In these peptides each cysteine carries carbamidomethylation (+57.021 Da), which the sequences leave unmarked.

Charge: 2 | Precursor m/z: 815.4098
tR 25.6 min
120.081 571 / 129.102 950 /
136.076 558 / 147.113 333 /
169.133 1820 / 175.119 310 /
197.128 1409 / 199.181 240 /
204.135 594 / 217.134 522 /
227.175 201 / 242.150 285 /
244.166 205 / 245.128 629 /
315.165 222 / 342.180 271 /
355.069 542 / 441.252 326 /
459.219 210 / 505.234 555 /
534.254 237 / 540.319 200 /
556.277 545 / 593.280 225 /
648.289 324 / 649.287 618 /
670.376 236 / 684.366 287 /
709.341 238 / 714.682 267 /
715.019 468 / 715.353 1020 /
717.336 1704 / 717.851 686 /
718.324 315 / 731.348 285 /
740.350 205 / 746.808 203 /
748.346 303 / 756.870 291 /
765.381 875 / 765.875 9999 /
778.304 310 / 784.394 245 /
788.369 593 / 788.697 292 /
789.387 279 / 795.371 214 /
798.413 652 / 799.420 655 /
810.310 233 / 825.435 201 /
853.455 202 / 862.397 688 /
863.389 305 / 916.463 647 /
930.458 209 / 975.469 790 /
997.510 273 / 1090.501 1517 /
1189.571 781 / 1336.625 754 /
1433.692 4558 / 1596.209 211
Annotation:
147.113	y1 +K
204.135	y2 +G
534.254	y5 +SNE
649.287	y6 +N[Deamidated]
748.346	y7 +V
862.397	y8 +N
975.469	y9 +L
1090.501	y10 +D
1189.571	y11 +V
1336.625	y12 +F
1433.692	y13 +P
717.336	y13++
765.875	y14++ +P
197.128	b2 +VP
441.252	b4 +PF
540.319	b5 +V
129.102	y1-H2O
315.165	y3-H2O
756.870	y14-H2O++
169.133	a2
217.134	int. PF-CO
245.128	int. PF
342.180	int. PPF
556.277	int. PPFVD
120.081	Imm-F
Proposed peptides:
#1 VPPFVDLNVN[Deamidated]SNEGK - 90%
#2 VPPFVDLNVNSN[Deamidated]EGK - 5%
Positional isomers that this scan does not fully resolve.
Molecular formula: C72H112N18O25 | Calculated mass: 1628.8046 Da | Share of listed intensity explained: 68% | Protein: ATP-dependent RNA helicase DDX18 (DDX18, Q9NVP1) | Protein positions: 617-631 | Species: Homo sapiens

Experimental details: Origin (species): Homo sapiens. Experimental condition: run type: fraction series; strain: HEK293; material: cells; fraction: 08. Digestion protease: trypsin. For these spectra the fragmentation method was HCD.